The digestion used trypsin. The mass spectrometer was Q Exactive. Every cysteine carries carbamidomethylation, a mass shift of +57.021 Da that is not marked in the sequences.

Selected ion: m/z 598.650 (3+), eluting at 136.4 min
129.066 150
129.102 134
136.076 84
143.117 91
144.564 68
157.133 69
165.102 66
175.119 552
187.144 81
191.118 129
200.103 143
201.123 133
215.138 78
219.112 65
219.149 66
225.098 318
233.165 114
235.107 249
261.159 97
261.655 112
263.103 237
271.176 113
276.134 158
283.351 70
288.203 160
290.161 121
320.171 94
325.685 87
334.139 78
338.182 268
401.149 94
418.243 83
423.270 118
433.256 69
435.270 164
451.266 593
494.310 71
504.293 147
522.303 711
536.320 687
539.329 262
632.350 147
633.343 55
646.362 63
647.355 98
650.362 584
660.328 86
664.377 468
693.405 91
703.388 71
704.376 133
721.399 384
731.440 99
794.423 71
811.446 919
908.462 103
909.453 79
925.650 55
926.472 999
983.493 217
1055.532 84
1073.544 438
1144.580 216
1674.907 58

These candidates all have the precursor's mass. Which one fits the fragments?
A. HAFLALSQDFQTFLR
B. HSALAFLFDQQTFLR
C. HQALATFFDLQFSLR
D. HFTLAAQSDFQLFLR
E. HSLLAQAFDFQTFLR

The answer is E.

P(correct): 0.99
Assignments: 175.119: y1+; 288.203: y2+; 435.270: y3+; 536.320: y4+; 664.377: y5+; 811.446: y6+; 926.472: y7+; 1073.544: y8+; 1144.580: y9+; 225.098: b2+; 338.182: b3+; 451.266: b4+; 522.303: b5+; 261.655: b5++; 650.362: b6+; 325.685: b6++; 721.399: b7+; 983.493: b9+; 271.176: y2-NH3+; 418.243: y3-NH3+; 646.362: y5-H2O+; 647.355: y5-NH3+; 794.423: y6-NH3+; 908.462: y7-H2O+; 909.453: y7-NH3+; 1055.532: y8-H2O+; 320.171: b3-H2O+; 433.256: b4-H2O+; 504.293: b5-H2O+; 632.350: b6-H2O+; 703.388: b7-H2O+; 704.376: b7-NH3+; 423.270: a4+; 494.310: a5+; 693.405: a7+; 191.118: int(AF-CO); 200.103: int(AQ); 201.123: int(SL); 219.112: int(AF); 233.165: int(FL-CO); 235.107: int(FD-CO); 261.159: int(FL); 263.103: int(FD); 276.134: int(FQ); 334.139: int(AFD)